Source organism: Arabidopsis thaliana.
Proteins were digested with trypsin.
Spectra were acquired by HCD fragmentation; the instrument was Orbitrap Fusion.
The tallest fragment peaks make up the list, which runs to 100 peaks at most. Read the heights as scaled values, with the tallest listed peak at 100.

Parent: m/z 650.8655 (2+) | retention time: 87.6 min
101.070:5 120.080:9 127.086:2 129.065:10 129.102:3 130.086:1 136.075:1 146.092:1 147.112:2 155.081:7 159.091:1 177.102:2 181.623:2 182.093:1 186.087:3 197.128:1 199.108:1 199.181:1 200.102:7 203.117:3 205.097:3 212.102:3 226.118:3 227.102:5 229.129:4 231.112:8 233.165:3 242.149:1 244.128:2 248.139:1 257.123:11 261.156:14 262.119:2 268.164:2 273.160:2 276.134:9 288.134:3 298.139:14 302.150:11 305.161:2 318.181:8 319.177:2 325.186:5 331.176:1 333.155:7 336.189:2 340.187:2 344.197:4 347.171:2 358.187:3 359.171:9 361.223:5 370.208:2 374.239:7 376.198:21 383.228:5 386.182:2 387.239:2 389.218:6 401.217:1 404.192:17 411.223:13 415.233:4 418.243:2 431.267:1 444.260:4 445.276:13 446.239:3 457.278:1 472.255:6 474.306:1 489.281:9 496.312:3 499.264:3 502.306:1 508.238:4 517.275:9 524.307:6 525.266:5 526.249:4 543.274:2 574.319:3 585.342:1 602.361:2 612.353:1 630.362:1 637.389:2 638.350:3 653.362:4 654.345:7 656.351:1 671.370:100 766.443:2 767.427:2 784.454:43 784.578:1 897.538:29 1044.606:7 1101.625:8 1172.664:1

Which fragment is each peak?
671.370 y6; 784.454 y7; 897.538 y8; 376.198 a5; 404.192 b5; 298.139 PEA internal; 261.156 y2; 445.276 y4; 411.223 IPEA internal; 257.123 b4; 129.065 b2; 517.275 b6; 276.134 AGF internal; 120.080 imm F; 489.281 a6; 318.181 GFI internal; 1101.625 y10; 654.345 y6-NH3; 374.239 y3; 1044.606 y9; 200.102 b3; 389.218 AGFI internal; 227.102 PE internal; 101.070 a2; 525.266 PEALN internal; 229.129 a4; 653.362 y6-H2O; 129.102 y1-H2O; 205.097 GF internal; 574.319 y5; 499.264 b6-H2O; 177.102 GF-CO internal; 244.128 y2-NH3; 147.112 y1; 766.443 y7-H2O; 386.182 b5-H2O; 336.189 y6²⁺; 767.427 y7-NH3; 602.361 a7; 347.171 AAGF internal; 340.187 IPE internal; 431.267 GFII internal; 630.362 b7; 1172.664 y11; 182.093 b3-H2O; 612.353 b7-H2O; 199.108 PE-CO internal; 130.086 y1-NH3

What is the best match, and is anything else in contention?
GAAGFIIPEALNK
Reliability: 99%

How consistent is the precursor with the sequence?
The m/z should be 650.8666 in theory, so the error is -1.7 ppm.

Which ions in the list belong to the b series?
b2, b3, b4, b5, b6 and b7.

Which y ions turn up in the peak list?
y1, y2, y3, y4, y5, y6, y7, y8, y9, y10 and y11.